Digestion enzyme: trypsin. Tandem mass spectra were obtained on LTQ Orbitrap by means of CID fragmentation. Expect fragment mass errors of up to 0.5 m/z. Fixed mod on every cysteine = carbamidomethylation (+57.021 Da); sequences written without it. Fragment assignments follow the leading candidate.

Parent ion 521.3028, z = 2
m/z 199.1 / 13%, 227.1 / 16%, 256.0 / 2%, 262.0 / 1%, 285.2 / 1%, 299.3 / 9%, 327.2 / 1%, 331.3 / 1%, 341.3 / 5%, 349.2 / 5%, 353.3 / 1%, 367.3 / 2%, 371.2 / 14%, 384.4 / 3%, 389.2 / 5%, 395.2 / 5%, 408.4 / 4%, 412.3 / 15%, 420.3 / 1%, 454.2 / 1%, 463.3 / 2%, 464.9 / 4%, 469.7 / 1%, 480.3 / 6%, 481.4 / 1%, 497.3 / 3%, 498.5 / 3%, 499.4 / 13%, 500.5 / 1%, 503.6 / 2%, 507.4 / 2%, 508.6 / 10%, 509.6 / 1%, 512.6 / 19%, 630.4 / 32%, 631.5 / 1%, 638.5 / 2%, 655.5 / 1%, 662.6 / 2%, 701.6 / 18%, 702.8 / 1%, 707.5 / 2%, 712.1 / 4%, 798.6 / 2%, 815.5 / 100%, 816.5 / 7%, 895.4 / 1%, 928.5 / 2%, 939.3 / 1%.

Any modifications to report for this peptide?
No, there is none to report.

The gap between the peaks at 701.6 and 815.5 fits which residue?
Between the peaks lies a gap of 113.9, matching asparagine (N), for which the residue mass is 114.0.

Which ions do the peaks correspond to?
a2 199.1 | b2 227.1 | b3 341.3 | y3 349.2 | a4 384.4 | b4-NH3 395.2 | y8++ 408.4 | b4 412.3 | y4 420.3 | y9++ 464.9 | a5 497.3 | prec-H2O++ 512.6 | y6 630.4 | y6 M+1 631.5 | y7 701.6 | y8-NH3 798.6 | y8 815.5 | y8 M+1 816.5

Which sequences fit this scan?
LLNALPASDK (0.99)

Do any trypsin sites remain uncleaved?
No missed cleavages.